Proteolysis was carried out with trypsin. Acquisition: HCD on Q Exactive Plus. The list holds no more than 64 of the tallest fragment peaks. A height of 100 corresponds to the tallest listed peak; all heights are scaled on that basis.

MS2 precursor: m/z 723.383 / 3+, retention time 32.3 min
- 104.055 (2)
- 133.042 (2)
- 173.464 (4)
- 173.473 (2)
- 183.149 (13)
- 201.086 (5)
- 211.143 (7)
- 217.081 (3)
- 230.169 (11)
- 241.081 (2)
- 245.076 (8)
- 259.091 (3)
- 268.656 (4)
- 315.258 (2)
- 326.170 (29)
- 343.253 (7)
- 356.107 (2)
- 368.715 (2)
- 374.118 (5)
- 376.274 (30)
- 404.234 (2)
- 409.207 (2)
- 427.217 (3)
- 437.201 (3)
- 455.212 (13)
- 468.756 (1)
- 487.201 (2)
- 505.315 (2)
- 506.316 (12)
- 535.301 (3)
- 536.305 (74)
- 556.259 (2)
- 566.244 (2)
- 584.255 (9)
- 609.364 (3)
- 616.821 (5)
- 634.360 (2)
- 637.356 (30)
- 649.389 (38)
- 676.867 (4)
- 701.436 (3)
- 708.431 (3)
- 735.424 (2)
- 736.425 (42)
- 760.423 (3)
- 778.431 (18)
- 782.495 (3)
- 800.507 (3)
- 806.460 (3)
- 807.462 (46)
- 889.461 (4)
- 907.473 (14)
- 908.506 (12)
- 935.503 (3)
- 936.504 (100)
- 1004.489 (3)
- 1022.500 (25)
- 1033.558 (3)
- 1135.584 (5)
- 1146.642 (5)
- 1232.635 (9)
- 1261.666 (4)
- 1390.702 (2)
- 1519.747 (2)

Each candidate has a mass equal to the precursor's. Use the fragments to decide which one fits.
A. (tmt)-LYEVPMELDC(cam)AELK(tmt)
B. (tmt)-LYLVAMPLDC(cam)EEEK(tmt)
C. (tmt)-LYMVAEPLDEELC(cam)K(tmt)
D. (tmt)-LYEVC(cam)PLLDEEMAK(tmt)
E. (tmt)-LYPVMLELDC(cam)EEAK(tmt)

Answer: C
b and y ions matched: 3 for A, 5 for B, 21 for C, 3 for D and 3 for E.

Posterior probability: 0.99
Marked peaks:
  376.274 y1
  536.305 y2
  268.656 y2(2+)
  649.389 y3
  778.431 y4
  907.473 y5
  1022.500 y6
  1135.584 y7
  1232.635 y8
  616.821 y8(2+)
  343.253 b1
  506.316 b2
  637.356 b3
  736.425 b4
  807.462 b5
  936.504 b6
  1033.558 b7
  1146.642 b8
  1261.666 b9
  1390.702 b10
  1519.747 b11
  760.423 y4-18
  889.461 y5-18
  1004.489 y6-18
  315.258 a1
  609.364 a3
  708.431 a4
  908.506 a6
  183.149 internal PL-28
  201.086 internal AE
  211.143 internal PL
  217.081 internal DE-28
  241.081 internal EE-18
  245.076 internal DE
  259.091 internal EE
  326.170 internal PLD
  356.107 internal DEE-18
  374.118 internal DEE
  455.212 internal EPLD
  487.201 internal LDEE
  584.255 internal PLDEE
  133.042 imm C(cam)
  230.169 tag ion